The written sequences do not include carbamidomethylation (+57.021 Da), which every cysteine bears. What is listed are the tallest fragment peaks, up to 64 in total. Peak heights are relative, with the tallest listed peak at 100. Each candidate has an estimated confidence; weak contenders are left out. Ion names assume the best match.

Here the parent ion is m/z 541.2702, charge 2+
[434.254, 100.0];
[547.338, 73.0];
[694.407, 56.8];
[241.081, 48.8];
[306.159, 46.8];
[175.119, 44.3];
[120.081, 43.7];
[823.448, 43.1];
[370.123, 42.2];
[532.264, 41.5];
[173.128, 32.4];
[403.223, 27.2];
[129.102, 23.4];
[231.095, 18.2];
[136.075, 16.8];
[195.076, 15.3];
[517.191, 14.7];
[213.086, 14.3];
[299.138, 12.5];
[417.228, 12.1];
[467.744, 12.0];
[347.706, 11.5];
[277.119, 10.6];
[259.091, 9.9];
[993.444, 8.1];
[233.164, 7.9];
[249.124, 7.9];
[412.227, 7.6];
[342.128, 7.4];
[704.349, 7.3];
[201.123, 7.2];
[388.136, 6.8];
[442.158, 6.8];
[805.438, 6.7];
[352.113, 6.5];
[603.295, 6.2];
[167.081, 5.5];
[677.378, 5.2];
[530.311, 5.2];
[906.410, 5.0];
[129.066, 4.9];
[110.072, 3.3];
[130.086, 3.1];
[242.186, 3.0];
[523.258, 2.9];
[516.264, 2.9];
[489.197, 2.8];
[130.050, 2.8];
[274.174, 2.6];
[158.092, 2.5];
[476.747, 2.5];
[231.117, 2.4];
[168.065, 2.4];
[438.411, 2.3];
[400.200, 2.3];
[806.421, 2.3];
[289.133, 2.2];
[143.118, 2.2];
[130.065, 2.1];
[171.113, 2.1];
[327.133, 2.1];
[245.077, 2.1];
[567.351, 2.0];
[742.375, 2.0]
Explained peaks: 175.119 = y1 | 306.159 = y2 | 434.254 = y3 | 547.338 = y4 | 274.174 = y4^2 | 694.407 = y5 | 347.706 = y5^2 | 823.448 = y6 | 412.227 = y6^2 | 476.747 = y7^2 | 259.091 = b2 | 388.136 = b3 | 158.092 = y1-17 | 289.133 = y2-17 | 417.228 = y3-17 | 530.311 = y4-17 | 677.378 = y5-17 | 805.438 = y6-18 | 806.421 = y6-17 | 403.223 = y6-18^2 | 467.744 = y7-18^2 | 241.081 = b2-18 | 370.123 = b3-18 | 517.191 = b4-18 | 231.095 = a2 | 532.264 = prec-18^2 | 242.186 = internal-IK | 249.124 = internal-EF-28 | 277.119 = internal-EF | 120.081 = immonium F
Putative peptide: EEEFIKMR
Confidence in the match: near certain, 99%
Modifications: none
Formula: C47H76N12O15S
Calculated monoisotopic mass: 1080.5274 Da
Intensity explained: 76%
Bond coverage: 7 of 7
Protein's organism: Homo sapiens
Residues the ladder does not order: none

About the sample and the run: The sample was obtained from Homo sapiens. Fragmentation was done with HCD.